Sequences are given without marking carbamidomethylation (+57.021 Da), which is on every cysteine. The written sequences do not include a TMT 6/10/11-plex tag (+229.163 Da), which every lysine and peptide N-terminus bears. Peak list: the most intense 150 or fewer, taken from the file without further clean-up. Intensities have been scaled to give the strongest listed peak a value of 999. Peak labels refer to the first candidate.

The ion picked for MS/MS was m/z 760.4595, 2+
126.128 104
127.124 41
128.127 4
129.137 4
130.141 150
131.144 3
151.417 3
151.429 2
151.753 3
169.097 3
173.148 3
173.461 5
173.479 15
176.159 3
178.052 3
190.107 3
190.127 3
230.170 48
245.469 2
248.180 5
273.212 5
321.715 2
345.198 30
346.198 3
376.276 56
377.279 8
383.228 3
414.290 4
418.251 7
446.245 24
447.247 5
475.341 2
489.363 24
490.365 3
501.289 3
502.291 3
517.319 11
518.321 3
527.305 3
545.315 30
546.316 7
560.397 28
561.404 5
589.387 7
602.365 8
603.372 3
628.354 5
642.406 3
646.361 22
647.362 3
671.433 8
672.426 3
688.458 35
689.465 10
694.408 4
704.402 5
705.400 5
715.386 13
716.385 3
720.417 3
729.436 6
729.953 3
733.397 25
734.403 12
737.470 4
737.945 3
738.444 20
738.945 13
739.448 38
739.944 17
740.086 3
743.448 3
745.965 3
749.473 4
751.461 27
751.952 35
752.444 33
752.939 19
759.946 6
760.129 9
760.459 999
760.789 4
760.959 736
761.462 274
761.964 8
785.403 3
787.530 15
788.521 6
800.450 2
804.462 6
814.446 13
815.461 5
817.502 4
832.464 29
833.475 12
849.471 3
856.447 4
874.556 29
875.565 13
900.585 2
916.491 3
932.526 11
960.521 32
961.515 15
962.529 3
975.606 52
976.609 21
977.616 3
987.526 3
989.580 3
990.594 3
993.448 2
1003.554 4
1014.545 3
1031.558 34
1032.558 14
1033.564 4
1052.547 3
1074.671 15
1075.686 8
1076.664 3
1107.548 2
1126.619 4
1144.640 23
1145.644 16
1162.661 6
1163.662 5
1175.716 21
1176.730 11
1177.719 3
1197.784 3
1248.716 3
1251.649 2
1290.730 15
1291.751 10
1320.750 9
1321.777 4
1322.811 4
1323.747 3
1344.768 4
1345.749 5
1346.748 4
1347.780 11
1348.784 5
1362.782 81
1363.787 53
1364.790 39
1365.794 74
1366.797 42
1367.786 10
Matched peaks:
376.28  y1
489.36  y2
560.40  y3
688.46  y4
787.53  y5
874.56  y6
975.61  y7
1074.67  y8
1175.72  y9
345.20  b1
446.25  b2
545.32  b3
646.36  b4
733.40  b5
832.46  b6
960.52  b7
1031.56  b8
1144.64  b9
671.43  y4-NH3
527.31  b3-H2O
628.35  b4-H2O
715.39  b5-H2O
814.45  b6-H2O
418.25  a2
517.32  a3
705.40  a5
932.53  a7
751.46  prec-H2O++
751.95  prec-NH3++
760.46  prec++
230.17  tag ion
126.13  reporter
127.12  reporter
128.13  reporter
129.14  reporter
130.14  reporter
131.14  reporter
346.20  b1 13C
377.28  y1 13C
447.25  b2 13C
490.37  y2 13C
518.32  a3 13C
546.32  b3 13C
561.40  y3 13C
647.36  b4 13C
689.47  y4 13C
716.39  b5-H2O 13C
734.40  b5 13C
760.96  prec++ 13C
761.46  prec++ 13C2
761.96  prec++ 13C3
833.48  b6 13C
875.57  y6 13C
976.61  y7 13C
977.62  y7 13C2
1032.56  b8 13C
1033.56  b8 13C2
1145.64  b9 13C
First choice: DTVTSVQALK, probability 99%
Modified residues: only the fixed ones; Formula: C61[13C]8H120N14[15N]2O21; Precursor error: +1.4 ppm; Backbone bonds with an ion: 9 of 9; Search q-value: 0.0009; Taxon: Chlamydomonas reinhardtii; Neutral mass: 1518.904 Da; Order taken from the database: none

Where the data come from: This one is from Chlamydomonas reinhardtii. The study examines extracellular vesicles released by the green microalga Chlamydomonas reinhardtii at different growth stages and under nitrogen depletion. EV proteomes were compared across logarithmic growth, nitrogen depletion and plateau (stationary) stage cultures, each in triplicate. Sample details: material: extracellular vesicles from culture medium. Peptides were produced with trypsin as the protease. MS/MS on Orbitrap Fusion, fragmentation by HCD.